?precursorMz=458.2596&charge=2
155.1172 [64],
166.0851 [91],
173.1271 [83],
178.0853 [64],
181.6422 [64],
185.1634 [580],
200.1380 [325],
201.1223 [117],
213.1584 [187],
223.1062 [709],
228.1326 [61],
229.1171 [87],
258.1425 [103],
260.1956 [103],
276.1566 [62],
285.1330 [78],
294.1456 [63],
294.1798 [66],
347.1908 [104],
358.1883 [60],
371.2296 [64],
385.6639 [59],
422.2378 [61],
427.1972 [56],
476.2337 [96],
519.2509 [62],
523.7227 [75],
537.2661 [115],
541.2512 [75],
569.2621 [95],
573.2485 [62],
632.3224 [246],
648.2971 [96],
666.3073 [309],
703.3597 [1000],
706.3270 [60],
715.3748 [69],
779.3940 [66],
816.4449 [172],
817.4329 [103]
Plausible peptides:
- VLAGVEAEK (firm)
Elemental formula: C40H70N10O14; Calculated mass: 914.5073 Da; Intensity explained: 47%; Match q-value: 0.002; Precursor neutral mass: 914.505 Da; Cleavage: one end was not made by the enzyme; Residues the ladder does not order: G4-V5, E8-K9
Fragment matches:
155.1172 [64] = ?,
166.0851 [91] = ?,
173.1271 [83] = ?,
178.0853 [64] = ?,
181.6422 [64] = ?,
185.1634 [580] = a2,
200.1380 [325] = ?,
201.1223 [117] = VE-CO internal,
213.1584 [187] = b2,
223.1062 [709] = ?,
228.1326 [61] = AGV internal,
229.1171 [87] = VE internal,
258.1425 [103] = y2-H2O,
260.1956 [103] = ?,
276.1566 [62] = y2,
285.1330 [78] = ?,
294.1456 [63] = ?,
294.1798 [66] = ?,
347.1908 [104] = y3,
358.1883 [60] = ?,
371.2296 [64] = ?,
385.6639 [59] = ?,
422.2378 [61] = ?,
427.1972 [56] = ?,
476.2337 [96] = y4,
519.2509 [62] = ?,
523.7227 [75] = ?,
537.2661 [115] = ?,
541.2512 [75] = ?,
569.2621 [95] = ?,
573.2485 [62] = ?,
632.3224 [246] = y6,
648.2971 [96] = ?,
666.3073 [309] = ?,
703.3597 [1000] = y7,
706.3270 [60] = ?,
715.3748 [69] = ?,
779.3940 [66] = ?,
816.4449 [172] = y8,
817.4329 [103] = ?

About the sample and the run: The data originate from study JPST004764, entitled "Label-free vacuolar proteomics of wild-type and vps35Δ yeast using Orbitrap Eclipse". Sample species: Saccharomyces cerevisiae. Recorded for this sample: strain: BY4741; material: isolated vacuoles; genotype: wild type; time: stationary phase. Proteins were proteolysed with trypsin. MS2 spectra: HCD, acquired on Orbitrap Eclipse.